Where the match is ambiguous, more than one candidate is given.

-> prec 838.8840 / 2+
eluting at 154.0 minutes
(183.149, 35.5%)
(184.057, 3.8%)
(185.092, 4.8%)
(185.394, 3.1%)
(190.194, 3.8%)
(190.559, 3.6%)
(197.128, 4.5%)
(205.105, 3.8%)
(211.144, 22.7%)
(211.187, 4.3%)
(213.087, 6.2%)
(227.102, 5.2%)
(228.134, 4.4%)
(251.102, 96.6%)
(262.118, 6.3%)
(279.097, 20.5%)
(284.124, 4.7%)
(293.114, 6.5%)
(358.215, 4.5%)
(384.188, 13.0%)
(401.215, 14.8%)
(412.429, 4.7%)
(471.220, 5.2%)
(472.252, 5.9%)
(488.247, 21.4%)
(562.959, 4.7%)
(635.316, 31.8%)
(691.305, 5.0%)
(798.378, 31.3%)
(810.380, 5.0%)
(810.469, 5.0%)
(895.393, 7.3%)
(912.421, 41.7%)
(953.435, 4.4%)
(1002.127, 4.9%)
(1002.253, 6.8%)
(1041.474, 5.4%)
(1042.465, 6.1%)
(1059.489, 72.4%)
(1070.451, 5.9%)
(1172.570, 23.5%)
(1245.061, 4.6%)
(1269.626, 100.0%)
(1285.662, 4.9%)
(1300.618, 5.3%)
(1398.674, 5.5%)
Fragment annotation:
mz,ion
401.22,y3 +PER
488.25,y4 +S
635.32,y5 +F
798.38,y6 +Y
912.42,y7 +N
1059.49,y8 +F
1172.57,y9 +L
1269.63,y10 +P
1398.67,y11 +E
279.10,b2 +DY
384.19,y3-17
471.22,y4-17
895.39,y7-17
1041.47,y8-18
251.10,a2
183.15,int. PL-28
185.09,int. SP
211.14,int. PL
227.10,int. EP
262.12,int. FN
293.11,int. YE
358.22,int. PLF
472.25,int. PLFN
Top hit: DYEPLFNYFSPER, 0.99
PTMs: none
Monoisotopic mass: 1675.7518 Da
Explained intensity: 84%
Cleavages seen: 9 of 12
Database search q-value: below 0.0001
Source protein: Isoleucine--tRNA ligase (ileS, Q8KFL5)
Protein positions: 297-309
Order not shown by the fragments: D1-Y2, P11-R13

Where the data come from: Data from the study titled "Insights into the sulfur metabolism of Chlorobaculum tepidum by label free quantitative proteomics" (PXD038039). The specimen is from Chlorobaculum tepidum TLS. Experimental condition: material: whole cell lysate; time: 20 hours post incubation. The sample was digested using trypsin. The data were collected using HCD fragmentation.